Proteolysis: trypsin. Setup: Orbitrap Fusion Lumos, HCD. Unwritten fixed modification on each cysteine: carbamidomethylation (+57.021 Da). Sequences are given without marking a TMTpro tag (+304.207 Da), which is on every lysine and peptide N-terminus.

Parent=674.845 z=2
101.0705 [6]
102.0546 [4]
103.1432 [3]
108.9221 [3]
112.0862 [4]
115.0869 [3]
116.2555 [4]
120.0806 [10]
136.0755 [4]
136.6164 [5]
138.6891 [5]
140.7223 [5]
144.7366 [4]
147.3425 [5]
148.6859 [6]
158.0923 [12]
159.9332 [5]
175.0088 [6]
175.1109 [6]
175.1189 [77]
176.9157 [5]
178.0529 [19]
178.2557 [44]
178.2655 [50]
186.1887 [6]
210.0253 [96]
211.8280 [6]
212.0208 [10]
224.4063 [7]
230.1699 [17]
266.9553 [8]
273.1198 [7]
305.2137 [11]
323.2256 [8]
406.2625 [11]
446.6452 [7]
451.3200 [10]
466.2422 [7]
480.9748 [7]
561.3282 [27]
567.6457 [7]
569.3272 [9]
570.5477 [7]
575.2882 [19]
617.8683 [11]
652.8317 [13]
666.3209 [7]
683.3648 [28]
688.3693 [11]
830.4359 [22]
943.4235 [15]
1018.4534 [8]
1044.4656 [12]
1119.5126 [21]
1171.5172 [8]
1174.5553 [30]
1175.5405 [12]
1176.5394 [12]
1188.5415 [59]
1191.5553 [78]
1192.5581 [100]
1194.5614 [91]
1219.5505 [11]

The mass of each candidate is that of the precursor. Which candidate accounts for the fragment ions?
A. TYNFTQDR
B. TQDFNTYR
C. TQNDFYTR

TYNFTQDR, option A. Match counts for b and y ions: 8 for A, 4 for B and 4 for C.

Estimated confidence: 95%
Fragment ions: 101.0705 imm Q, 112.0862 imm R-NH3, 120.0806 imm F, 136.0755 imm Y, 158.0923 y1-NH3, 175.1189 y1, 273.1198 y2-NH3, 305.2137 whole tag, 406.2625 b1, 569.3272 b2, 666.3209 y5, 683.3648 b3, 830.4359 b4, 943.4235 y7, 1174.5553 b7